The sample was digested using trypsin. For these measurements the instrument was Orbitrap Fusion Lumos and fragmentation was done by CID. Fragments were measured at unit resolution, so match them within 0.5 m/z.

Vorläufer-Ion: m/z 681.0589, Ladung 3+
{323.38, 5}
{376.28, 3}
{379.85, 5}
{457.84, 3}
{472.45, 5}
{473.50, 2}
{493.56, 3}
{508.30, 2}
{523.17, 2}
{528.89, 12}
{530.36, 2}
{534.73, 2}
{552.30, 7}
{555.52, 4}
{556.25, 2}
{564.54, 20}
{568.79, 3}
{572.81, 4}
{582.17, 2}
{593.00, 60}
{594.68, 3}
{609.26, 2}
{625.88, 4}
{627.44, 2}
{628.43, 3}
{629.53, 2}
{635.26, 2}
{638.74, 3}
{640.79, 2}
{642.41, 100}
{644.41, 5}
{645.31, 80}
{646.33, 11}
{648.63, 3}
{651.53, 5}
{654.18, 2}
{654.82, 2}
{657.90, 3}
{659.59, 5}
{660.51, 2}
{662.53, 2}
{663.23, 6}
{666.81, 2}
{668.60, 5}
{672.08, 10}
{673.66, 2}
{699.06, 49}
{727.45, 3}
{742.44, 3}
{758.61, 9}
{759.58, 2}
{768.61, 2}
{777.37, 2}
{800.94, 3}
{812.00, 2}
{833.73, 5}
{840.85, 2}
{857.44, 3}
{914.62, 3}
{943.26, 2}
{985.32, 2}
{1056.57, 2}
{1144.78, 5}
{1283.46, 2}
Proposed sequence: (+229.16)-EAGIDEVIAGVLPDGK(+229.16) [0.90]
Mods: a TMT 6/10/11-plex tag on the N-terminus and a TMT 6/10/11-plex tag on K16
Molecular formula: C85[13C]8H155N19[15N]2O29
Monoisotopic mass: 2040.1509 Da
Mass error: +2.0 ppm
Explained intensity: 71%
Neutral mass: 2040.155 Da
Order not fixed by the main ion series: E1-I8, P13-G15
Fragment annotation: y1 376.28 | y8^2+ 493.56 | b8^2+ 528.89 | y3-H2O 530.36 | b9^2+ 564.54 | b10^2+ 593.00 | y4-H2O 627.44 | y4-NH3 628.43 | b11^2+ 642.41 | y4 645.31 | y4 isotope 646.33 | b12^2+ 699.06 | y5 758.61 | y5 isotope 759.58 | y6 857.44 | y7 914.62 | b8 1056.57